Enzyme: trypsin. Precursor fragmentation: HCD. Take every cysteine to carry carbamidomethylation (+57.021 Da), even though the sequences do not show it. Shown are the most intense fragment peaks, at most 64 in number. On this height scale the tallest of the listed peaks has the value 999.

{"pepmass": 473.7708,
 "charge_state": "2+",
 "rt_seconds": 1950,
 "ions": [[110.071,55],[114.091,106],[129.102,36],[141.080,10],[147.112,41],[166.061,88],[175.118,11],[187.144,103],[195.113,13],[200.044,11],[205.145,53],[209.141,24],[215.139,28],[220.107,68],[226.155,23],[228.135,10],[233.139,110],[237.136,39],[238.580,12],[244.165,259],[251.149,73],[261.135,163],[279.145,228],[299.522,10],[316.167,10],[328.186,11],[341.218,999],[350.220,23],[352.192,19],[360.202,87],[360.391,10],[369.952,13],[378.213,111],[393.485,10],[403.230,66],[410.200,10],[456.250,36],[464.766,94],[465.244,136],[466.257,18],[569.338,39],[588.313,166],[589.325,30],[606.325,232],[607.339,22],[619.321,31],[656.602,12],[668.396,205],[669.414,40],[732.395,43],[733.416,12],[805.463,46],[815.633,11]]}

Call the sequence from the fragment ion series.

Precursor m/z = 473.7708, charge = 2+, neutral mass = 945.527 Da.

y series, C-terminal residue first, counted from water plus a proton (19.018):
y1 147.112: +128.094 = K
y2 244.165: +97.053 = P
y3 341.218: +97.053 = P
y(n) 668.396: +327.178 = a gap, not read here
y(n) 805.463: +137.067 = H
MH+ - last y ion: 141.07 = V with the terminal +42.01

b series from the N-terminal end, starting value H+ (1.007):
b(n) 279.145: +278.138 = a gap, not read here
b(n) 378.213: +99.068 = V
b(n) 606.325: +228.112 = a gap that fits D + L/I, or E + V, or M + P (order open)
MH+ minus water minus the last b ion: 322.20 = a gap, not read here

Result: [Acetyl]-VHV[gap 228.112]PPK, incomplete where a mass is shown.

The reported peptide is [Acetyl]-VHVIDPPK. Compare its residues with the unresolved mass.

228.112: ID, 228.111 by calculation
Peptide mass: 945.528 Da (calculated).

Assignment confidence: confident, 99%
Fragment matches:
341.218  y3+
244.165  y2+
606.325  b5+
279.145  b2+
668.396  y6+
588.313  b5-H2O+
261.135  b2-H2O+
465.244  HVID internal
378.213  b3+
114.091  a1+
464.766  p-H2O++
360.202  b3-H2O+
251.149  a2+
403.230  y7++
110.071  immonium H
805.463  y7+
147.112  y1+
237.136  HV internal
129.102  y1-H2O+
209.141  HV-CO internal
350.220  a3+
226.155  y2-H2O+
352.192  b6++
195.113  PP internal
328.186  VID internal